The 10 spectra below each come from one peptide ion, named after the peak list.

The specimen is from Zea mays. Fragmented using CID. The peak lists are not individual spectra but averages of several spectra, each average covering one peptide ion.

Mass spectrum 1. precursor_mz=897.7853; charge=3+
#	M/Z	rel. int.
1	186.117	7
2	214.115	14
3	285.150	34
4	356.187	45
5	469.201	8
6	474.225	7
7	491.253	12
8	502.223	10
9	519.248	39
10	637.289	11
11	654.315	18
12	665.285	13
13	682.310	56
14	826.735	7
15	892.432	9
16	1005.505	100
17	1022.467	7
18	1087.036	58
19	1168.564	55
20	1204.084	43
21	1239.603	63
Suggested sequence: NVAAYYPATQIHAVAVGNEVFEEAK [90%]
Fragment assignments: 214.115 b2, 285.150 b3, 356.187 b4, 469.201 internal AAYY, 474.225 y8-H2O^2, 491.253 a5, 502.223 b5-NH3, 519.248 b5, 654.315 a6, 665.285 b6-NH3, 682.310 b6, 826.735 y23^3, 1005.505 y19^2, 1022.467 y9, 1087.036 y20^2, 1168.564 y21^2, 1204.084 y22^2, 1239.603 y23^2

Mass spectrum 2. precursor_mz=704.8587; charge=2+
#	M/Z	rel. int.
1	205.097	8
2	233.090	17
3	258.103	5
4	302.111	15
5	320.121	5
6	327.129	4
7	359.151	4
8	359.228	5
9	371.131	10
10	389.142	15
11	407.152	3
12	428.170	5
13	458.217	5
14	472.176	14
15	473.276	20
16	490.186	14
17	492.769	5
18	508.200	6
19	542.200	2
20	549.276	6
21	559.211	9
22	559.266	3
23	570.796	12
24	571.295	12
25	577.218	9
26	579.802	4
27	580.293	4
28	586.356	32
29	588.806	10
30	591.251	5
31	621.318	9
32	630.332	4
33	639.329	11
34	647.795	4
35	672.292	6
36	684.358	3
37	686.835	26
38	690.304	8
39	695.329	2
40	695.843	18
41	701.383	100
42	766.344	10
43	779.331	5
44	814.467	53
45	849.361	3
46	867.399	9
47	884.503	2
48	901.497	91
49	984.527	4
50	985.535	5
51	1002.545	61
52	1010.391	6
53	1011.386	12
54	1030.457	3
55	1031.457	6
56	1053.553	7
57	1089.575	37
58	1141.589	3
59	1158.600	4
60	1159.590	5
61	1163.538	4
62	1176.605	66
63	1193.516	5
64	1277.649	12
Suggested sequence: MTSSTSIDLNLAR [99%]
Fragment assignments: 205.097 a2, 233.090 b2, 302.111 b3-H2O, 320.121 b3, 389.142 b4-H2O, 407.152 b4, 473.276 y4, 490.186 b5-H2O, 492.769 y9-H2O^2, 508.200 b5, 577.218 b6-H2O, 579.802 y11-H2O^2, 580.293 y11-NH3^2, 586.356 y5, 588.806 y11^2, 639.329 y12^2, 684.358 y6-NH3, 690.304 b7-H2O, 695.843 p-H2O^2, 701.383 y6, 814.467 y7, 901.497 y8, 984.527 y9-H2O, 985.535 y9-H2O isotope, 1002.545 y9, 1089.575 y10, 1158.600 y11-H2O, 1159.590 y11-H2O isotope, 1163.538 b11, 1176.605 y11, 1277.649 y12

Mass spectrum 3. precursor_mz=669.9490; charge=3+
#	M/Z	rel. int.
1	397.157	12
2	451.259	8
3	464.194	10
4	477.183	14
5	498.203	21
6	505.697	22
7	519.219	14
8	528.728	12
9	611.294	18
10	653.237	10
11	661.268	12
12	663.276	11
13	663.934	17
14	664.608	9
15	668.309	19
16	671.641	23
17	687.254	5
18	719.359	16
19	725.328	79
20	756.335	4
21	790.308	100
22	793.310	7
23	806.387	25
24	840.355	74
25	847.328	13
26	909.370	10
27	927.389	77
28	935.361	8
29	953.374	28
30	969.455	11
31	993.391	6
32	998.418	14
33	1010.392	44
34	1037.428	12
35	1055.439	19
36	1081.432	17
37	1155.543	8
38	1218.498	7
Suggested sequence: MHQTYEYGASDGGC[+57.0215]YLR [99%]
Fragment assignments: 397.157 b3, 451.259 y3, 464.194 y8^2, 477.183 b7^2, 498.203 b4, 505.697 b8^2, 519.219 y10-H2O^2, 611.294 y4, 661.268 b5, 663.934 p-H2O^3, 668.309 y5, 725.328 y6, 790.308 b6, 840.355 y7, 909.370 y8-H2O, 927.389 y8, 935.361 b7-H2O, 953.374 b7, 998.418 y9, 1010.392 b8, 1037.428 y10-H2O, 1055.439 y10, 1081.432 b9, 1218.498 y11

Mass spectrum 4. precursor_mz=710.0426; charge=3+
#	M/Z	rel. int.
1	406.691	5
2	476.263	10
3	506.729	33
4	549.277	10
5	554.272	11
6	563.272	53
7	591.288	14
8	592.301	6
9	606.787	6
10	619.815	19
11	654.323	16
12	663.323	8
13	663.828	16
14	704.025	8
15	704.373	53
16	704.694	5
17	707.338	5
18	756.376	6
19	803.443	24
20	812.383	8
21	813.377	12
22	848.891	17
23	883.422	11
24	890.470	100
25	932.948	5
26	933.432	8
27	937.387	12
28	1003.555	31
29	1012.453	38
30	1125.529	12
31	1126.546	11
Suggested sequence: PATRPSSDAELLSVIDSEIK [90%]
Fragment assignments: 406.691 b8^2, 476.263 y4, 506.729 b10^2, 554.272 b11-H2O^2, 563.272 b11^2, 591.288 y5, 592.301 b6-H2O, 619.815 b12^2, 654.323 b13-H2O^2, 663.323 b13^2, 704.025 p-H2O^3, 704.373 y6, 803.443 y7, 812.383 b8, 883.422 b9, 890.470 y8, 1003.555 y9, 1012.453 b10, 1125.529 b11, 1126.546 b11 isotope

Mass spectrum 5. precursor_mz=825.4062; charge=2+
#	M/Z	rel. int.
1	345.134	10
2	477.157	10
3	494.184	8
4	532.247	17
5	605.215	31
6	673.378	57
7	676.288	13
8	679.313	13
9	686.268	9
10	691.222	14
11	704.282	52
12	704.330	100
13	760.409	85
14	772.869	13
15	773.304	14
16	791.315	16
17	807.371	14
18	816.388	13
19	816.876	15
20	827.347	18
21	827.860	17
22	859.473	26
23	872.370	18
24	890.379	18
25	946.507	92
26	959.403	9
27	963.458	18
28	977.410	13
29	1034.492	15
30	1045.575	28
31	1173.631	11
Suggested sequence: MESEQVSVSPGSSVVK [90%]
Fragment assignments: 345.134 internal SEQ, 477.157 b4, 605.215 b5, 673.378 y7, 676.288 a6, 686.268 b6-H2O, 704.282 b6, 760.409 y8, 773.304 b7-H2O, 791.315 b7, 816.388 p-H2O^2, 816.876 p-NH3^2, 859.473 y9, 872.370 b8-H2O, 890.379 b8, 946.507 y10, 959.403 b9-H2O, 977.410 b9, 1045.575 y11, 1173.631 y12

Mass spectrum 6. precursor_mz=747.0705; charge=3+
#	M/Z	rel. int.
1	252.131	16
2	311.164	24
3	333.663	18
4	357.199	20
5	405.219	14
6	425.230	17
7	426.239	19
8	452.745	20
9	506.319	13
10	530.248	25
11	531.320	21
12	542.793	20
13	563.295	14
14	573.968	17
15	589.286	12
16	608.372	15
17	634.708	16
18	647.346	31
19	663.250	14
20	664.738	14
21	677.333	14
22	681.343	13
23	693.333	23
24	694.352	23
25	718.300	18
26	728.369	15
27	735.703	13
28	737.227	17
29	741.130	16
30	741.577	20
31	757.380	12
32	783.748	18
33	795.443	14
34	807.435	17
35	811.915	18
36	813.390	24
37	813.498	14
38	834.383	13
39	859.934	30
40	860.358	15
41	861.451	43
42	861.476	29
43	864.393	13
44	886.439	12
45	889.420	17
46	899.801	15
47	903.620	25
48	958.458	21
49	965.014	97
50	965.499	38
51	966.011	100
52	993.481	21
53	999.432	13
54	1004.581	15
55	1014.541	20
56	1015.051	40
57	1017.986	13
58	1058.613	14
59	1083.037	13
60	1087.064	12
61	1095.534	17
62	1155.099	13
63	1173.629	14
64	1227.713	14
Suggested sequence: NPVPIPLVDIDYLIDSDGRK [90%]
Fragment assignments: 311.164 b3, 677.333 y6, 813.498 b8-NH3, 859.934 y15^2, 886.439 y8-NH3, 965.014 y17^2, 1014.541 y18^2, 1015.051 y18^2 isotope, 1058.613 b10, 1173.629 b11

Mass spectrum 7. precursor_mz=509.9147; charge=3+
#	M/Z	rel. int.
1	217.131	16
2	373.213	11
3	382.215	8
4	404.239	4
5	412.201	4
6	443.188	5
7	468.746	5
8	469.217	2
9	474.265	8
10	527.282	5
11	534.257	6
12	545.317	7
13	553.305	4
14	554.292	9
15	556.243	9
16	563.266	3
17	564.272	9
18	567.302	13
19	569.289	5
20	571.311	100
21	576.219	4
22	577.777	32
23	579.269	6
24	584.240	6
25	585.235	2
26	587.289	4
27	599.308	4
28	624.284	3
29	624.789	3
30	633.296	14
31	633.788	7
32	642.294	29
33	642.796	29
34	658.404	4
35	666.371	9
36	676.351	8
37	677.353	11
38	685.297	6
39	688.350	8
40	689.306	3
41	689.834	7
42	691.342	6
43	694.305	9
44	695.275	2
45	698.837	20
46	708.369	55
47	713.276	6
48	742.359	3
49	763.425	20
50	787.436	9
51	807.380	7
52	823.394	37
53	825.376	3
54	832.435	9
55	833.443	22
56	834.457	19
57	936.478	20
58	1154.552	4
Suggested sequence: MLESMIDHPTPTR [99%]
Fragment assignments: 217.131 a2, 373.213 y3, 412.201 y7^2, 443.188 b4-H2O, 468.746 y8^2, 474.265 y4, 534.257 y9^2, 553.305 y5-H2O, 554.292 y5-NH3, 571.311 y5, 577.777 y10^2, 633.296 y11-H2O^2, 633.788 y11-NH3^2, 642.294 y11^2, 642.796 y11^2 isotope, 689.834 y12-H2O^2, 691.342 y6-NH3, 698.837 y12^2, 708.369 y6, 823.394 y7, 936.478 y8, 1154.552 y10

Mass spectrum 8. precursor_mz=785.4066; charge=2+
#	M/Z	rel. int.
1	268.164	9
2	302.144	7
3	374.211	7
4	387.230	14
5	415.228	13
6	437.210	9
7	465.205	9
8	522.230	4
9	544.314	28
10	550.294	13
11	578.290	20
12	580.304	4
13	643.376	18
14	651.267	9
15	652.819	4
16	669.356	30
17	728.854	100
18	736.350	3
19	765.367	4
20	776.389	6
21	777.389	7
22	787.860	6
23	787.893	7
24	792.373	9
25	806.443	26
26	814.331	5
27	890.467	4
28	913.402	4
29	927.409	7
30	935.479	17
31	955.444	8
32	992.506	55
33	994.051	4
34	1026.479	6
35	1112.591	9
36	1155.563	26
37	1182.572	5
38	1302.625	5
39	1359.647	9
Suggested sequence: LPGFYGEYVGLAGAR [99%]
Fragment assignments: 268.164 b3, 302.144 internal PGF, 374.211 y4, 387.230 a4, 415.228 b4, 465.205 internal PGFY, 522.230 internal PGFYG, 544.314 y6, 550.294 a5, 578.290 b5, 643.376 y7, 651.267 internal PGFYGE, 728.854 y14^2, 776.389 p-H2O^2, 806.443 y8, 927.409 b8, 935.479 y9, 992.506 y10, 1026.479 b9, 1155.563 y11, 1302.625 y12, 1359.647 y13

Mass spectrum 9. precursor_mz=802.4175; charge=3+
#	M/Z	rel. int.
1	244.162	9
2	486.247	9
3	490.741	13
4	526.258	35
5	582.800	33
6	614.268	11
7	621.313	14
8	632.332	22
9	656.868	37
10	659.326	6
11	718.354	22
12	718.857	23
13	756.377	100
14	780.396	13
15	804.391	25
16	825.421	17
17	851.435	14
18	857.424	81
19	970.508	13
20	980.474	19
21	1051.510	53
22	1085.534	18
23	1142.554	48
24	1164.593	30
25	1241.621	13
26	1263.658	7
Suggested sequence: MAIVHDIAEAIVGDITPSDNVPK [99%]
Fragment assignments: 244.162 y2, 490.741 b9^2, 526.258 b10^2, 582.800 b11^2, 621.313 y12^2, 632.332 b12^2, 659.326 y6, 718.354 b14^2, 718.857 b14^2 isotope, 756.377 y7, 780.396 b7, 825.421 b16^2, 851.435 b8, 857.424 y8, 970.508 y9, 980.474 b9, 1051.510 b10, 1085.534 y10, 1142.554 y11, 1164.593 b11, 1241.621 y12, 1263.658 b12

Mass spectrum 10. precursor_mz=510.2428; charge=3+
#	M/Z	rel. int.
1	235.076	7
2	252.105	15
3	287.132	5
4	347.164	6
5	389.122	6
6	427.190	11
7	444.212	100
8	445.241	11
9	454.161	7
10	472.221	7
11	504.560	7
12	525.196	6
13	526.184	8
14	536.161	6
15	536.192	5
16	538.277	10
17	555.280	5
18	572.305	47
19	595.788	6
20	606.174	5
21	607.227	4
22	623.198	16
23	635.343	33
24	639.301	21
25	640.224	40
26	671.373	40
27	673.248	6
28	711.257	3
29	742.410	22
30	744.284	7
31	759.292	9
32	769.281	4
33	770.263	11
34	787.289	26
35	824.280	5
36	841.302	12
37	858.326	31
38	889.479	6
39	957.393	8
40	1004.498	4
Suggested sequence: NHSDADFAVKPGDR [99%]
Fragment assignments: 235.076 b2-NH3, 252.105 b2, 347.164 y3, 389.122 internal SDAD, 427.190 y4-NH3, 444.212 y4, 445.241 y8^2, 454.161 b4, 472.221 y13^3, 504.560 p-NH3^3, 525.196 b5, 538.277 y10^2, 555.280 y5-NH3, 572.305 y5, 595.788 y11^2, 623.198 b6-NH3, 639.301 y12^2, 640.224 b6, 671.373 y6, 742.410 y7, 759.292 a7, 769.281 b7-H2O, 770.263 b7-NH3, 787.289 b7, 841.302 b8-NH3, 858.326 b8, 889.479 y8, 957.393 b9, 1004.498 y9